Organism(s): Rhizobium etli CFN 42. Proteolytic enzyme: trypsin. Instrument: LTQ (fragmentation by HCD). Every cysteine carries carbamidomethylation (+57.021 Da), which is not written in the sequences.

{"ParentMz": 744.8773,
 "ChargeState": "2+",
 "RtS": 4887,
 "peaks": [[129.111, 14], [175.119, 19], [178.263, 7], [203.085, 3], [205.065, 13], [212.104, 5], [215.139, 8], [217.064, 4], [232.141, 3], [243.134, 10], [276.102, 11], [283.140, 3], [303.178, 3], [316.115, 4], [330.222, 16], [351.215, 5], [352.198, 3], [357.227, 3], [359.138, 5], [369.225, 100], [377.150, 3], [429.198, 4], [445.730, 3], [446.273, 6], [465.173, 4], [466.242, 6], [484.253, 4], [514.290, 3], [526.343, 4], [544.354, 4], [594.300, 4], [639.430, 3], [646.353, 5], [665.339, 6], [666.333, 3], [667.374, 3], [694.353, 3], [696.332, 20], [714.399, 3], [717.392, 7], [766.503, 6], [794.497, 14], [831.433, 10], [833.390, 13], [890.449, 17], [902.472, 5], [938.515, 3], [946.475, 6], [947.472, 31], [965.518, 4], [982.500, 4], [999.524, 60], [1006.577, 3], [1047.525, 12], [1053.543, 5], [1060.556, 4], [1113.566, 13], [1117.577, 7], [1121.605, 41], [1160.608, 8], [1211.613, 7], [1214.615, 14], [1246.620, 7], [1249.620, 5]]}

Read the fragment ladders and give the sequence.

The precursor appears at m/z 744.8773 with charge 2+; its neutral mass is 1487.740 Da.

y ions: C-terminus first, starting mass water plus a proton (19.018):
y1 175.119: +156.101 = R
y2 232.141: +57.022 = G
y3 303.178: +71.037 = A
y4 466.242: +163.064 = Y
y5 594.300: +128.058 = Q
y6 665.339: +71.039 = A
y8 890.449: +225.110 = tentatively P + Q, order unknown
y9 947.472: +57.023 = G
y10 1060.556: +113.084 = L/I
y11 1117.577: +57.021 = G
y12 1246.620: +129.043 = E
Last y ion to whole peptide (MH+): 242.13 = tentatively E + L/I, or K + N, order unknown

From a start of one proton (1.007), the b ions read from the N-terminal end:
b2 243.134: +242.127 = tentatively E + L/I, or K + N, order unknown
b(n) 429.198: +186.064 = tentatively W, or A + D, or E + G, order unknown

Combined: <242.127>EGLG<225.110>AQYAGR. These steps give only the mass of each gap. L is written for L/I.

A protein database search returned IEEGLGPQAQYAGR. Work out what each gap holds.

IE weighs 242.127, for the gap of 242.127.
PQ weighs 225.111, for the gap of 225.110.
Total: 1487.737 Da calculated, 1487.740 Da from the precursor.

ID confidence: firm
Peaks accounted for: 175.119 is y1; 215.139 is a2; 232.141 is y2; 243.134 is b2; 283.140 is internal-GPQ; 303.178 is y3; 316.115 is internal-EEG; 429.198 is b4; 445.730 is y8++; 466.242 is y4; 594.300 is y5; 665.339 is y6; 890.449 is y8; 947.472 is y9; 1060.556 is y10; 1117.577 is y11; 1246.620 is y12